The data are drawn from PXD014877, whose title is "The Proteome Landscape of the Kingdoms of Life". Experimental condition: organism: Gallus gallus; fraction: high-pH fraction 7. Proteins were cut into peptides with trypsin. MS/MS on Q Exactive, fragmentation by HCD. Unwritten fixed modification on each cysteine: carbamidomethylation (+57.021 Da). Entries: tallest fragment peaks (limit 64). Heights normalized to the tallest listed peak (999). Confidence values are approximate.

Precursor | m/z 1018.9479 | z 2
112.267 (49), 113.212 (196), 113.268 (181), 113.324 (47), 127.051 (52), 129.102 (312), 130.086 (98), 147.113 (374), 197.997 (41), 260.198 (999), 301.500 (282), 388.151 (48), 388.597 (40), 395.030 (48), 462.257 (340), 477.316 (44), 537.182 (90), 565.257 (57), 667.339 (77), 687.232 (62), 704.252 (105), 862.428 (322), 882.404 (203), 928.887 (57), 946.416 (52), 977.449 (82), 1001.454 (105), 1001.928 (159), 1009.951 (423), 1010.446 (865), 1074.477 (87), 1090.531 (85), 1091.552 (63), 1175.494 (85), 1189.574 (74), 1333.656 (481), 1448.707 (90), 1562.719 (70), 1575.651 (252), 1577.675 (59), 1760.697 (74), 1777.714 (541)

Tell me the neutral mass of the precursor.
Mass (neutral) 2035.881 Da, computed as (m/z − 1.00728) × 2.

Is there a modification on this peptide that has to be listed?
No, nothing to report.

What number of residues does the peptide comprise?
19 residues long.

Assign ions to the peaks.
* 127.051 = b2-18
* 129.102 = y1-18
* 130.086 = y1-17
* 147.113 = y1
* 260.198 = y2
* 388.151 = b4
* 462.257 = y4
* 667.339 = y12^2+
* 687.232 = b7-17
* 704.252 = b7
* 862.428 = y7
* 882.404 = y16^2+
* 977.449 = y8
* 1009.951 = p-18^2+
* 1010.446 = p-17^2+
* 1090.531 = y9
* 1175.494 = b12
* 1333.656 = y12
* 1448.707 = y13
* 1562.719 = y14
* 1575.651 = b15
* 1760.697 = b17-17
* 1777.714 = b17

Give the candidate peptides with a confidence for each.
  GSENSNDGSVLDREDSDLK	0.90